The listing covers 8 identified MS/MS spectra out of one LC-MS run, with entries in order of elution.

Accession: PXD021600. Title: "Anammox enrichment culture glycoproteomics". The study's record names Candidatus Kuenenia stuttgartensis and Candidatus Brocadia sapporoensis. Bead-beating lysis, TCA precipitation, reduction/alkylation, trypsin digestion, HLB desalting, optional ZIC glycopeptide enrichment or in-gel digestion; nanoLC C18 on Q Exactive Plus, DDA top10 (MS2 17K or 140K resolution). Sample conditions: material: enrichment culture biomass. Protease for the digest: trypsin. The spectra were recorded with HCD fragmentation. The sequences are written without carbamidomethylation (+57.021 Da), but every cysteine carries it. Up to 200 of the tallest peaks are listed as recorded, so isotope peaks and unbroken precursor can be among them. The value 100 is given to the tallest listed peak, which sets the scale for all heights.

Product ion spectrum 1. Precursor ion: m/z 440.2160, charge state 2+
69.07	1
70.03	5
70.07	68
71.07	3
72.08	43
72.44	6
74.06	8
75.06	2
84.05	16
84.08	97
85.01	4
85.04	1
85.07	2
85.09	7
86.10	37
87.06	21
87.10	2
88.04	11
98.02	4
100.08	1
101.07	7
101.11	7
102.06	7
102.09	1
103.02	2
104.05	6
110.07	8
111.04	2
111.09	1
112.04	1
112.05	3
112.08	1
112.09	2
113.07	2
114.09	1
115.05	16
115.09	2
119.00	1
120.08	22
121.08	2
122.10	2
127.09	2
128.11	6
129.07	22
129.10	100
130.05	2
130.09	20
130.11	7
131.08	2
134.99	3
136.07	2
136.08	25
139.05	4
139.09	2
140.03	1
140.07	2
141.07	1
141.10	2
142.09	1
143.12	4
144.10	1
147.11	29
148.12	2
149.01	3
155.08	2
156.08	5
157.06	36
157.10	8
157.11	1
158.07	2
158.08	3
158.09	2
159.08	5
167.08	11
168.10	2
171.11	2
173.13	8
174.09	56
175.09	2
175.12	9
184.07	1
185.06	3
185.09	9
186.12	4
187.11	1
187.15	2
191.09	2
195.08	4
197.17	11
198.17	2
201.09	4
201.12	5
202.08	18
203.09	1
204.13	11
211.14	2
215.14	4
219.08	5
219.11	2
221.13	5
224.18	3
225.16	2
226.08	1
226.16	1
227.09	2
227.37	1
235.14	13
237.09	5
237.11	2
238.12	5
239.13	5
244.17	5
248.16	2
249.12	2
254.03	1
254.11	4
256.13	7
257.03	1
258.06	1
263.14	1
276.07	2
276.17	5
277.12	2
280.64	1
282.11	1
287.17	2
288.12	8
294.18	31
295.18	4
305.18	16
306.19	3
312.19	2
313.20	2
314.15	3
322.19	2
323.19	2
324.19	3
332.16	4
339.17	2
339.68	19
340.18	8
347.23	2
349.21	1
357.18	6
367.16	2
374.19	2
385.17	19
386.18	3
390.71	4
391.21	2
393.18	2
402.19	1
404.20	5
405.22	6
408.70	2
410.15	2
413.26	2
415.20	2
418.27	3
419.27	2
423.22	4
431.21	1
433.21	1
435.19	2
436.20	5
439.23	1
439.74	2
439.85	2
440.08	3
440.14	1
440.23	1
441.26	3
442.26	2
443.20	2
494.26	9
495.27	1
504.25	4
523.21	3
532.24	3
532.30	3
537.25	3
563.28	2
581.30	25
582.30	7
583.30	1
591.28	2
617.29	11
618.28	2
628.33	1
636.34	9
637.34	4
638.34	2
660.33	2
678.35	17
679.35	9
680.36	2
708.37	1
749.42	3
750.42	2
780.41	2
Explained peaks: y1 (147.11), y2 (294.18), y3 (423.22), y4 (494.26), y5 (581.30), y6 (678.35), y6²⁺ (339.68), b2 (202.08), y1-H2O (129.10), y1-NH3 (130.09), y2-H2O (276.17), y3-H2O (405.22), y5-H2O (563.28), y6-H2O (660.33), y7-H2O²⁺ (374.19), b2-H2O (184.07), b2-NH3 (185.06), b3-NH3 (282.11), a1 (87.06), a2 (174.09), p-H2O²⁺ (431.21), internal PSA-H2O (238.12), internal PSA (256.13), internal SAE (288.12), internal PSAE (385.17), internal SAEF (435.19), internal PSAEF (532.24), P immonium (70.07), E-H2O immonium (84.05), K-NH3 immonium (84.08), K immonium (101.11), E immonium (102.06), F immonium (120.08), P immonium isotope (71.07), F immonium isotope (121.08), y1-H2O isotope (130.11), y1 isotope (148.12), a2 isotope (175.09), b2 isotope (203.09), y2 isotope (295.18), y6²⁺ isotope (340.18), internal PSAE isotope (386.18), y4 isotope (495.27), y5 isotope (582.30), y5 2nd isotope (583.30), y6 isotope (679.35), y6 2nd isotope (680.36)
Match: NSPSAEFK
Estimated probability: 0.99
Intensity explained: 51% | Neutral mass: 878.417 Da

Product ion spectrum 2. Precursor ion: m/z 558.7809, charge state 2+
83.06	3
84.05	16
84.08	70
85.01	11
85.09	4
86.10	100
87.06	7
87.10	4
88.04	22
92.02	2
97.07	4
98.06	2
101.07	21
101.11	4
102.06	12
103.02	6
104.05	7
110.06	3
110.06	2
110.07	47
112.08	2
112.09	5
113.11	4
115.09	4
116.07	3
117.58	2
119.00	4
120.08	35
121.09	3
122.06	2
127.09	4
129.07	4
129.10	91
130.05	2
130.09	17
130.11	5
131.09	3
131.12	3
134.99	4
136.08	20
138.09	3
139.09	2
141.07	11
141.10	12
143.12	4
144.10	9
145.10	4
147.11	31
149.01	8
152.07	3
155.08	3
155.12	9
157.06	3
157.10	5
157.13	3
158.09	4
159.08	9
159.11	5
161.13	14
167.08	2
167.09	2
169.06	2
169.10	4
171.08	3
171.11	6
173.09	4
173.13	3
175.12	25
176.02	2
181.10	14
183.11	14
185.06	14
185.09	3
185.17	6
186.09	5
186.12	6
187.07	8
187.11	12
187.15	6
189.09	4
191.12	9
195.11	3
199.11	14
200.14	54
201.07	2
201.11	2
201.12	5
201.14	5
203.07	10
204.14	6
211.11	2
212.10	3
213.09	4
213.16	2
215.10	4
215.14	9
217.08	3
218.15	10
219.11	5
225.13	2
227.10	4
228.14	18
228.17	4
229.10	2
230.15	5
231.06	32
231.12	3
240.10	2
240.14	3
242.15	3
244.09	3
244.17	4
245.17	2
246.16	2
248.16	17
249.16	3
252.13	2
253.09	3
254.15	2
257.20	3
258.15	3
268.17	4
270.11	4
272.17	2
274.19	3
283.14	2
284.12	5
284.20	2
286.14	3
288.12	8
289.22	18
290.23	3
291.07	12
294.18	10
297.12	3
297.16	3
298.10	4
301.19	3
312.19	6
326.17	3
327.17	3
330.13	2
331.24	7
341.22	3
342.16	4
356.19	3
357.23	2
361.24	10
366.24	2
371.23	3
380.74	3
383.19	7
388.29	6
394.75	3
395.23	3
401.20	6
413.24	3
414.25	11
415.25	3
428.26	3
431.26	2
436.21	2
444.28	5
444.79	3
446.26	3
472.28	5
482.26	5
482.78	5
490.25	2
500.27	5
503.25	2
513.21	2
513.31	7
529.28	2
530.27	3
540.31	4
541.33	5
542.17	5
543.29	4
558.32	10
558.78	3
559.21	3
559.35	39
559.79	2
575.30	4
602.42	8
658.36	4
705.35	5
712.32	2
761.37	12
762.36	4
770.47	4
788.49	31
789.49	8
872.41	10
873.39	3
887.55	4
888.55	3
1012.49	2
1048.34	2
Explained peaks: y1 (147.11), y2 (218.15), y3 (331.24), y4 (446.26), y5 (575.30), y7 (761.37), b2 (228.14), b3 (356.19), y1-H2O (129.10), y1-NH3 (130.09), y2-NH3 (201.12), y8-NH3 (872.41), b2-NH3 (211.11), a1 (87.06), a2 (200.14), p²⁺ (558.78), E-H2O immonium (84.05), K-NH3 immonium (84.08), L/I immonium (86.10), D immonium (88.04), Q immonium (101.07), K immonium (101.11), E immonium (102.06), K-NH3 immonium isotope (85.09), L/I immonium isotope (87.10), y1-H2O isotope (130.11), y1-NH3 isotope (131.09)
Match: NLQGEEDLAK
Estimated probability: 0.99
Intensity explained: 35% | Neutral mass: 1115.547 Da

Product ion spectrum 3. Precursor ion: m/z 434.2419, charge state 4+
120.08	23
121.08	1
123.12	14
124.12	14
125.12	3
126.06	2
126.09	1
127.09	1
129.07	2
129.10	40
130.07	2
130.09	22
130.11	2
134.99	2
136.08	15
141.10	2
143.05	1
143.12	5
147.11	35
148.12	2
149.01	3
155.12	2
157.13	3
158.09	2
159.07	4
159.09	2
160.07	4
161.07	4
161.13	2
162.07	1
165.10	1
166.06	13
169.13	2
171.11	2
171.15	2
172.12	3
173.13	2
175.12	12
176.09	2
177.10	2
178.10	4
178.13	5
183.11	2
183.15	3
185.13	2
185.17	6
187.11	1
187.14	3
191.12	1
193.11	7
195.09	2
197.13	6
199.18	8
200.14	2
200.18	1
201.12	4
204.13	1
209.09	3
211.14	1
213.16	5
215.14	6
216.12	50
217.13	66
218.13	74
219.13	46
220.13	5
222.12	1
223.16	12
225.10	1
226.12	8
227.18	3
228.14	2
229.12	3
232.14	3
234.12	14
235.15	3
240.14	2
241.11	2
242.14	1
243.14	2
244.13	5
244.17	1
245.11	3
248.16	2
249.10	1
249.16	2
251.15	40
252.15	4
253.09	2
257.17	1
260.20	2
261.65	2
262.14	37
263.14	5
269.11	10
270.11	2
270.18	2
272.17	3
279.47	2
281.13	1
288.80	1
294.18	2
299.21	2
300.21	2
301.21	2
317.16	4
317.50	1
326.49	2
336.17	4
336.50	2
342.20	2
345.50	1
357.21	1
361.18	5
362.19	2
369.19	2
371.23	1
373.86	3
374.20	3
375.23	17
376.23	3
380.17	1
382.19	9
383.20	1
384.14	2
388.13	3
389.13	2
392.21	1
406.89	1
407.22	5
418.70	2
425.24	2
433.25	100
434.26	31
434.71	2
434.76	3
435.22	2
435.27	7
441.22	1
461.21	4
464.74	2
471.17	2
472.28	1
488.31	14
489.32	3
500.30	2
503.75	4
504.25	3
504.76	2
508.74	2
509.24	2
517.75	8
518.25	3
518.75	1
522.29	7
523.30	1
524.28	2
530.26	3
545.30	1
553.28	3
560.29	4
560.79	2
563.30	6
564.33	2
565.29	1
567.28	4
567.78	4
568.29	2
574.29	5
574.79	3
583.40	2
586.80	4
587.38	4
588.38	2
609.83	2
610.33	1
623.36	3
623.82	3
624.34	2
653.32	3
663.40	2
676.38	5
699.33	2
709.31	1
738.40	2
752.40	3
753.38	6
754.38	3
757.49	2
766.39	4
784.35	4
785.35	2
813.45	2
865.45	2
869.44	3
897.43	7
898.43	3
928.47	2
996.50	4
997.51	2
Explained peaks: y1 (147.11), y2 (262.14), y3 (375.23), y4 (488.31), y5 (587.38), y7 (757.49), b2 (251.15), b3 (382.19), b8³⁺ (326.49), b9²⁺ (517.75), b9³⁺ (345.50), b10²⁺ (574.29), b11²⁺ (623.82), y1-H2O (129.10), y1-NH3 (130.09), y2-NH3 (245.11), y3-H2O (357.21), b9-H2O²⁺ (508.74), b10-H2O²⁺ (565.29), a2 (223.16), internal GLV (270.18), internal LID (342.20), internal HMSD (471.17), y1-H2O isotope (130.11), y1 isotope (148.12), b2 isotope (252.15), y2 isotope (263.14), y3 isotope (376.23), b3 isotope (383.20), y4 isotope (489.32), b9-H2O²⁺ isotope (509.24), b9²⁺ isotope (518.25), b10²⁺ isotope (574.79), y5 isotope (588.38)
Match: LHMSDKQHGLVLIDK
Estimated probability: 0.99
Intensity explained: 25% | Neutral mass: 1732.938 Da

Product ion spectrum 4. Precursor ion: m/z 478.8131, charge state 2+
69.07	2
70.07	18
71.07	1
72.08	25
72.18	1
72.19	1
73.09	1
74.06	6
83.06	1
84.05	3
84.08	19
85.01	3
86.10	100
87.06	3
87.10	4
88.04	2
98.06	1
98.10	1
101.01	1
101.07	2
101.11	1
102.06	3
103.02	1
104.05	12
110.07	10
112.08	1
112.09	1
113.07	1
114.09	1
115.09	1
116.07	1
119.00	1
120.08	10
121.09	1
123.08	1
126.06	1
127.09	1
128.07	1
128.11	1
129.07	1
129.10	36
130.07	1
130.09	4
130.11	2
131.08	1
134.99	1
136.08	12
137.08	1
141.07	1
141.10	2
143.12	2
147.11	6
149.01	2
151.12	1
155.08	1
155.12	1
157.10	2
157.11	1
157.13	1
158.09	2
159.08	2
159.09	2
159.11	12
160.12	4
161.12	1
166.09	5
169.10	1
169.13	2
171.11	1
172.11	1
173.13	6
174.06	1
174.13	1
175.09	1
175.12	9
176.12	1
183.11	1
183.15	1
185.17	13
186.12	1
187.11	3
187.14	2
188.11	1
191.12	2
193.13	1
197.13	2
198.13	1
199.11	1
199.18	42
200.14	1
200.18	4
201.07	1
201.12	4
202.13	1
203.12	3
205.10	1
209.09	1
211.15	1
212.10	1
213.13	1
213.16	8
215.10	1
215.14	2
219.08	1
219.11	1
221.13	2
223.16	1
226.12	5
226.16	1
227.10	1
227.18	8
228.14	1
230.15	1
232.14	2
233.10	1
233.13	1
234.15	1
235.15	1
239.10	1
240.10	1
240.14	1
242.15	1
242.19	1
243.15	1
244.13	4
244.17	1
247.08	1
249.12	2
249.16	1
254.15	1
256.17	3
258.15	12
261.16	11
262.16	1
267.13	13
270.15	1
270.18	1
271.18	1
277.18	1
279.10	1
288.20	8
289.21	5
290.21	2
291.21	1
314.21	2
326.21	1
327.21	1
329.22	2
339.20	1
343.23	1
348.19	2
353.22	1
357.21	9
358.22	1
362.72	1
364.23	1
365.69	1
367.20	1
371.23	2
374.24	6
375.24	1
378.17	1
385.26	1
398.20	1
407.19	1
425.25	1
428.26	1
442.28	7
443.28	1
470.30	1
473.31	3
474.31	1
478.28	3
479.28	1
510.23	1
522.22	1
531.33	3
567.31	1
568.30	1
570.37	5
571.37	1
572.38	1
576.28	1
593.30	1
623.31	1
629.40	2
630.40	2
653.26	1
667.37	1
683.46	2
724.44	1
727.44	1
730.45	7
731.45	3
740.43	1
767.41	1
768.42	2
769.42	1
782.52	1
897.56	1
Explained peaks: y1 (147.11), y2 (261.16), y3 (374.24), y4 (473.31), y6 (629.40), y7 (730.45), b2 (227.18), y1-H2O (129.10), y1-NH3 (130.09), y2-H2O (243.15), y2-NH3 (244.13), y3-NH3 (357.21), a2 (199.18), p-NH3²⁺ (470.30), internal TG-CO (131.08), internal TG-H2O (141.07), internal GV (157.10), internal TG (159.08), internal VI-CO (185.17), internal IT-CO (187.14), internal IT-H2O (197.13), internal IN-CO (200.14), internal VI (213.16), internal IT (215.14), internal IN (228.14), internal TGV-H2O (240.14), internal GVV (256.17), internal TGV (258.15), internal VIN (327.21), internal ITGV (371.23), V immonium (72.08), T immonium (74.06), K-NH3 immonium (84.08), L/I immonium (86.10), N immonium (87.06), K immonium (101.11), V immonium isotope (73.09), L/I immonium isotope (87.10), y1-H2O isotope (130.11), a2 isotope (200.18), y2 isotope (262.16), y3-NH3 isotope (358.22), y3 isotope (375.24), y4 isotope (474.31), y7 isotope (731.45)
Match: LITGVVINK
Estimated probability: 0.99
Intensity explained: 55% | Neutral mass: 955.612 Da
Another precursor seems to contribute: MDKYDVIKGPLR, charge 3, m/z 478.93; its peaks: y1 (175.12), b2 (247.08), y2 (288.20), y3 (385.26), y4 (442.28), y5 (570.37), b5 (653.26), y6 (683.46), y8 (897.56)

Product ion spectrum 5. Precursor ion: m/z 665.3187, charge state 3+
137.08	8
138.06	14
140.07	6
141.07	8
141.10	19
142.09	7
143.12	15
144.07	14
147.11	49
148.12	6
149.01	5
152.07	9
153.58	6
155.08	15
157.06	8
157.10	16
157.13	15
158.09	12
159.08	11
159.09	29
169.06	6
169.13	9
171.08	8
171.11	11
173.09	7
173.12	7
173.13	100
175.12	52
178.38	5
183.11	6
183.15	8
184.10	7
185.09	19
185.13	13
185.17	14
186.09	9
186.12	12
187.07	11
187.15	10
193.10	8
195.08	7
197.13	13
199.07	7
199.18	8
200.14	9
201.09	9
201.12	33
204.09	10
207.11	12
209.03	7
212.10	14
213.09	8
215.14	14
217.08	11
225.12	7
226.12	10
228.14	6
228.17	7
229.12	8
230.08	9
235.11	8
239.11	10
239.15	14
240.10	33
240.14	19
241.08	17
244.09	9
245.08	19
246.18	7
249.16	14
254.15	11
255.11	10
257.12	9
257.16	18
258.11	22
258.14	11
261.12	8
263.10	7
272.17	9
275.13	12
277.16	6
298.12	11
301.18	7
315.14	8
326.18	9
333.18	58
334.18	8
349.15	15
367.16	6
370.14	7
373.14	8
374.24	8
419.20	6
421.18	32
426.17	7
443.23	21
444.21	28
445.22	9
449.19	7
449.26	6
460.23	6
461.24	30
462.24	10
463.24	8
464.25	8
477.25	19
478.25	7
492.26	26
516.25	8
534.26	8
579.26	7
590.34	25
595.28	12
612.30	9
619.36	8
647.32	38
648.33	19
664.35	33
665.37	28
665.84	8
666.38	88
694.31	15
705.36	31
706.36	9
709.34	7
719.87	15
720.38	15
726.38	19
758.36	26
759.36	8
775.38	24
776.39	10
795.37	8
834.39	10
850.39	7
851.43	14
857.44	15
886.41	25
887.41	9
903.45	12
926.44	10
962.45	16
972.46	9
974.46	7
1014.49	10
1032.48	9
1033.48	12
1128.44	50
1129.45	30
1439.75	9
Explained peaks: y1 (147.11), y3 (333.18), y4 (461.24), y5 (647.32), y6 (775.38), y7 (903.45), y8 (1032.48), b2 (257.16), b4 (477.25), b5 (590.34), b6 (705.36), b7 (834.39), b8 (962.45), y2-H2O (258.14), y4-H2O (443.23), y4-NH3 (444.21), y6-NH3 (758.36), y7-NH3 (886.41), b2-H2O (239.15), b2-NH3 (240.14), b4-NH3 (460.23), internal QGY (349.15), internal QGYI (462.24), W immonium (159.09), y1 isotope (148.12), y3 isotope (334.18), y4-NH3 isotope (445.22), b4 isotope (478.25), b6 isotope (706.36), y6-NH3 isotope (759.36), y7-NH3 isotope (887.41), y8 isotope (1033.48)
Match: KQGYIDEQEQQWQGEK
Estimated probability: 0.99
Intensity explained: 28% | Neutral mass: 1992.934 Da

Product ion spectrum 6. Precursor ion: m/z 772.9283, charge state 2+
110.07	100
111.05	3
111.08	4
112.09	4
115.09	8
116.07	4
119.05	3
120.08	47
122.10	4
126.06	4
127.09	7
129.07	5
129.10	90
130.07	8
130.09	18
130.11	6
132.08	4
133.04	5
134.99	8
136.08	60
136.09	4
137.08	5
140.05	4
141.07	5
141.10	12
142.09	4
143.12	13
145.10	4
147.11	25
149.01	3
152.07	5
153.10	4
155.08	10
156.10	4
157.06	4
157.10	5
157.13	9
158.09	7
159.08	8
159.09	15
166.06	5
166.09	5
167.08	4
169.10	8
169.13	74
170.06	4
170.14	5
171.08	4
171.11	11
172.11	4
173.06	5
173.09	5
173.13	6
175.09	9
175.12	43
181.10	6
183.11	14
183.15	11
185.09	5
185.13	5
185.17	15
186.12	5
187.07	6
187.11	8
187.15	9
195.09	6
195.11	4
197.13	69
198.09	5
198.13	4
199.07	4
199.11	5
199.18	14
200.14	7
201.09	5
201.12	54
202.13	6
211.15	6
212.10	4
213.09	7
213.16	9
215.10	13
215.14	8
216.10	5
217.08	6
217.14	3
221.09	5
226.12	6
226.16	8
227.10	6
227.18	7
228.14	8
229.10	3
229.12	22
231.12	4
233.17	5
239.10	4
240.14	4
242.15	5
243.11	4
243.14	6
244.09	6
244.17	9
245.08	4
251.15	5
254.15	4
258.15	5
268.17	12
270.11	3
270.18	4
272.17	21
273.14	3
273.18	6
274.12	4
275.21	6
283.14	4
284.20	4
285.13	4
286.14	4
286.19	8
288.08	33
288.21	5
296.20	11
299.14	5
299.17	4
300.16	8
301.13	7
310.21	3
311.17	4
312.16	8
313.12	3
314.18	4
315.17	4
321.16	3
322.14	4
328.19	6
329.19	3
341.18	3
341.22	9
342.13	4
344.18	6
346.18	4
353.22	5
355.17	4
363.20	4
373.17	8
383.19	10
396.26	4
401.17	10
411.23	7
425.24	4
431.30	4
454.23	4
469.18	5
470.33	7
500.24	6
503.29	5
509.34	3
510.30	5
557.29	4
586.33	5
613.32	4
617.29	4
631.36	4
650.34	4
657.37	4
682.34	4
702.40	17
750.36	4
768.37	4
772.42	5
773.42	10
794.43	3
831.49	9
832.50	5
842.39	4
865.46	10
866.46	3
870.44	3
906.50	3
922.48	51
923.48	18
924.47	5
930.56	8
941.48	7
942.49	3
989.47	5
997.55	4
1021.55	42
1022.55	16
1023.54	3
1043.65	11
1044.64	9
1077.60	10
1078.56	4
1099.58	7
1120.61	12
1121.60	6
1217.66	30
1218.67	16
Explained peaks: y1 (175.12), y2 (288.21), y5 (631.36), y6 (702.40), y7 (865.46), y8 (922.48), y9 (1021.55), y10 (1120.61), y11 (1217.66), b2 (215.10), b3 (328.19), b4 (425.24), y1-NH3 (158.09), y12-NH3²⁺ (657.37), a2 (187.11), internal PVV (296.20), internal IPV (310.21), internal PVVG (353.22), R-NH3 immonium (112.09), Y immonium (136.08), Y immonium isotope (137.08), y7 isotope (866.46), y8 isotope (923.48), y9 isotope (1022.55), y11 isotope (1218.67)
Match: VDIPVVGYAQNTLR
Estimated probability: 0.99
Intensity explained: 21% | Neutral mass: 1543.842 Da
Another precursor seems to contribute: DGDLVLVSELAGVKK, charge 2, m/z 771.94; its peaks: y1 (147.11), b2 (173.06), y2 (275.21), b3 (288.08), b4 (401.17), y4 (431.30), b5 (500.24), b6 (613.32), y9 (930.56), y10 (1043.65)

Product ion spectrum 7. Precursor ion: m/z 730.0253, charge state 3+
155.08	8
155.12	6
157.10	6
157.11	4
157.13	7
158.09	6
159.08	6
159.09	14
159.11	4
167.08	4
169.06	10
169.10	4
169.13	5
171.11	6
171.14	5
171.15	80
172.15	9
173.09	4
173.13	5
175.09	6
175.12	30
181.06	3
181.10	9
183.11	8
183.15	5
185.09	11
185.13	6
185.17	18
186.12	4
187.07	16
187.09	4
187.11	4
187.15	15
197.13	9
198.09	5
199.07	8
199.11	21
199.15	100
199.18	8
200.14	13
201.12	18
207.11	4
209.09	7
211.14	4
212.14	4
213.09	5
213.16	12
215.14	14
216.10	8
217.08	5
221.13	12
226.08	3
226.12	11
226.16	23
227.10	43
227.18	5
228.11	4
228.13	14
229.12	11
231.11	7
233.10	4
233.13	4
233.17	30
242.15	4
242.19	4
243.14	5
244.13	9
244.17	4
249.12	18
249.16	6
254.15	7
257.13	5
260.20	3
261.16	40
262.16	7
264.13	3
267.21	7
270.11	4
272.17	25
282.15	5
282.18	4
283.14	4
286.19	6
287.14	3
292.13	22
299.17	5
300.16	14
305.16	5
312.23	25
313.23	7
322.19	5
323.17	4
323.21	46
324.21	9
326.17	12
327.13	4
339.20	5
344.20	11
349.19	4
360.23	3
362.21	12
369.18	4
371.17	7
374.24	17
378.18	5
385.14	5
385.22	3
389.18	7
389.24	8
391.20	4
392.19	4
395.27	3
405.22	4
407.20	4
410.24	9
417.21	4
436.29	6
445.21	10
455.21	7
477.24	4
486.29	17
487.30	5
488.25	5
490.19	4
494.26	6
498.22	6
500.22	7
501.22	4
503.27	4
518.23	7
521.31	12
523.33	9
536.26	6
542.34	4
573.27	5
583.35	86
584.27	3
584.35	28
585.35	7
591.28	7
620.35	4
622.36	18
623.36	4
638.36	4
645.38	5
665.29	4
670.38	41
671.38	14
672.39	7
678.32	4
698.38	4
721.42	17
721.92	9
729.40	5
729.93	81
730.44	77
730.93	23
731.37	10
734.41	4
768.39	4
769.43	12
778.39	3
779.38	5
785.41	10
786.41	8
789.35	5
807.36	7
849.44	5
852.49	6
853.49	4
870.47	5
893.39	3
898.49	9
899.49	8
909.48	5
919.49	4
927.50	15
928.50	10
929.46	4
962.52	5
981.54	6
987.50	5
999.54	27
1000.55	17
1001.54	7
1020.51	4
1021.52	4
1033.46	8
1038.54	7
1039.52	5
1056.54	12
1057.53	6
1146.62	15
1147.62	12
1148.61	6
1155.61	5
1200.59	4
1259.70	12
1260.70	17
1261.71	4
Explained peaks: y2 (261.16), y3 (374.24), y4 (521.31), y5 (622.36), y6 (769.43), y6²⁺ (385.22), y7 (870.47), y8 (927.50), y9 (1056.54), y10 (1155.61), b2 (187.07), b3 (300.16), b5 (591.28), b6 (678.32), b7 (807.36), b9 (1033.46), y2-NH3 (244.13), y8-H2O (909.48), y9-H2O (1038.54), y9-NH3 (1039.52), b2-H2O (169.06), b3-H2O (282.15), b4-H2O (445.21), b5-H2O (573.27), b7-H2O (789.35), a2 (159.08), y2 isotope (262.16), y5 isotope (623.36), y8 isotope (928.50)
Match: EGIYQSEPEVEGTFTFINK
Estimated probability: 0.99
Intensity explained: 13% | Neutral mass: 2187.054 Da
Another precursor seems to contribute: VVLFTLDSPPKLE, charge 2, m/z 729.42; its peaks: b2 (199.15), b3 (312.23), y3 (389.24), y4 (486.29), y5 (583.35), y6 (670.38), y7 (785.41), y8 (898.49), y9 (999.54), y10 (1146.62), y11 (1259.70)

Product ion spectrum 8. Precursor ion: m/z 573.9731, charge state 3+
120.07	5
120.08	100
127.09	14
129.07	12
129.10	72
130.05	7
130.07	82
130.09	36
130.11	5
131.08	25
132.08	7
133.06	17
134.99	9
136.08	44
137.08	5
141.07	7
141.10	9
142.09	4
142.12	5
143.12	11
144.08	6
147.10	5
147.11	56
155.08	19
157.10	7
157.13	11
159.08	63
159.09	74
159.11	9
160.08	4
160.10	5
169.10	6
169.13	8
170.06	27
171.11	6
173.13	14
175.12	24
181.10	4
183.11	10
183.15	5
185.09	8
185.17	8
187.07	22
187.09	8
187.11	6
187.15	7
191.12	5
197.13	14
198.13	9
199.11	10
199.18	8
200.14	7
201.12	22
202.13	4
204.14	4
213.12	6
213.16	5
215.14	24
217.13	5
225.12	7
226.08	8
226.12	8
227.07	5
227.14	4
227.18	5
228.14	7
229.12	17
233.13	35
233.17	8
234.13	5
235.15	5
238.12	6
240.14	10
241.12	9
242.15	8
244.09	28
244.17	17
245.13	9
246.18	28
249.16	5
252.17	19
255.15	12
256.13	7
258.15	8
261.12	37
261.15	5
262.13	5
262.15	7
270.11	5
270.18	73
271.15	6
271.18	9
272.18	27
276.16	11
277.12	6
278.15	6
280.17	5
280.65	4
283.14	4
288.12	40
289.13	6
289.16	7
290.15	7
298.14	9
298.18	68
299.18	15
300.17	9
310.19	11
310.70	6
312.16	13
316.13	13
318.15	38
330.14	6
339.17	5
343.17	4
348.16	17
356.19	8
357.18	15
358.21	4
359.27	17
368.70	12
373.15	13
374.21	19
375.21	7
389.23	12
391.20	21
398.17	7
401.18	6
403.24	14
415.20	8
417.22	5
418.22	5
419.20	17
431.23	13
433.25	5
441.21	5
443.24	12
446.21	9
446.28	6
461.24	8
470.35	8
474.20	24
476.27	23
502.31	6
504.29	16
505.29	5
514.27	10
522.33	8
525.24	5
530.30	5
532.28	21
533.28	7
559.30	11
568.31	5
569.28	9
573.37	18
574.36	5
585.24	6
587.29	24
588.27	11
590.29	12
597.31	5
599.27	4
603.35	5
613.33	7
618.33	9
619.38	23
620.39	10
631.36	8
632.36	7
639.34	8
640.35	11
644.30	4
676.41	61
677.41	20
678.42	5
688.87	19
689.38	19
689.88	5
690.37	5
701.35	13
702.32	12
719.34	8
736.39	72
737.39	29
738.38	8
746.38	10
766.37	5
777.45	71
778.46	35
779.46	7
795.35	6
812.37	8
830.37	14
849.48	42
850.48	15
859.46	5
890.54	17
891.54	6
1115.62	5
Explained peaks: y1 (147.11), y2 (246.18), y3 (359.27), y4 (522.33), y5 (619.38), y5²⁺ (310.19), y6 (676.41), y7 (777.45), y7²⁺ (389.23), y8 (890.54), b2 (159.08), b3 (288.12), b4 (474.20), b5 (587.29), b7 (830.37), y1-H2O (129.10), y1-NH3 (130.09), y10-H2O (1115.62), b2-H2O (141.07), b3-H2O (270.11), b7-H2O (812.37), a2 (131.08), a4 (446.21), internal TGP (256.13), internal GPY (318.15), internal LDQ (357.18), internal GEW (373.15), internal PYI (374.21), internal WLD (415.20), internal TGPY (419.20), internal GPYI (431.23), Y immonium (136.08), W immonium (159.09), Y immonium isotope (137.08), b2 isotope (160.08), W immonium isotope (160.10), b3 isotope (289.13), y5²⁺ isotope (310.70), internal PYI isotope (375.21), y5 isotope (620.39), y6 isotope (677.41), y7 isotope (778.46), y7 2nd isotope (779.46), y8 isotope (891.54)
Match: TGEWLDQLTGPYIVK
Estimated probability: 0.99
Intensity explained: 34% | Neutral mass: 1718.897 Da